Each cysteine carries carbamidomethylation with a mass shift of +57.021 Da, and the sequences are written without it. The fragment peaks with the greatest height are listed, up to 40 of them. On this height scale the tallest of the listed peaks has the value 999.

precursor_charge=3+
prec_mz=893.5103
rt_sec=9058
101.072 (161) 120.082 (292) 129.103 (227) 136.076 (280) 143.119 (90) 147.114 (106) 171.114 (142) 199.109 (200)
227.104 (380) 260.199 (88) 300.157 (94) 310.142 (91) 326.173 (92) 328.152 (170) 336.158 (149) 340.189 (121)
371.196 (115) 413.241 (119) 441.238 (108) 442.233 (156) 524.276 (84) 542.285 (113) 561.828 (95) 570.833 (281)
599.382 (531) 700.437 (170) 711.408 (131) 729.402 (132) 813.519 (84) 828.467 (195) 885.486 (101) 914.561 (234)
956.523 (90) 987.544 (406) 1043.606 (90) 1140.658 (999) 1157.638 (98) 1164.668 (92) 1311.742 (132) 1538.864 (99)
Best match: IGIEAAGVKPDLFQVPETLTPEILK (almost certain)
Mods: none
Molecular formula: C124H204N28O37
Precursor error: +5.5 ppm
Intensity explained: 75%
Cleavages seen: 12 of 24
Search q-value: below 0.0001
Species: Candida albicans
Precursor neutral mass: 2677.509 Da
Order not fixed by the main ion series: I1-G2, I3-E4, A5-V8, K9-L12, Q14-V15, L19-T20, P21-I23
Interpreted peaks:
mz,ion
147.114,y1 +K
260.199,y2 +L
599.382,y5 +PEI
813.519,y7 +LT
914.561,y8 +T
1043.606,y9 +E
1140.658,y10 +P
570.833,y10(2+)
171.114,b2 +IG
413.241,b4 +IE
711.408,b8
1164.668,b12
1311.742,b13 +F
1538.864,b15 +QV
129.103,y1-H2O
561.828,y10-H2O(2+)
143.119,a2
199.109,int. TP
227.104,int. PE
300.157,int. GIE
310.142,int. PET-H2O
326.173,int. PDL
328.152,int. PET
340.189,int. PEI
371.196,int. GIEA
441.238,int. PETL
542.285,int. PETLT
101.072,imm Q
120.082,imm F

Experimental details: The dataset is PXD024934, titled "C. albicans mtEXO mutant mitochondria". The origin of the sample is Candida albicans. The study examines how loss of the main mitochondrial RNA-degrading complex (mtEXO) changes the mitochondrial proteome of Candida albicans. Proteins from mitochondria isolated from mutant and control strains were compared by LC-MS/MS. Recorded for this sample: material: isolated mitochondria; extract: FASP trypsin digest. Peptides were generated by digestion with trypsin. Measured on LTQ Orbitrap Elite (HCD).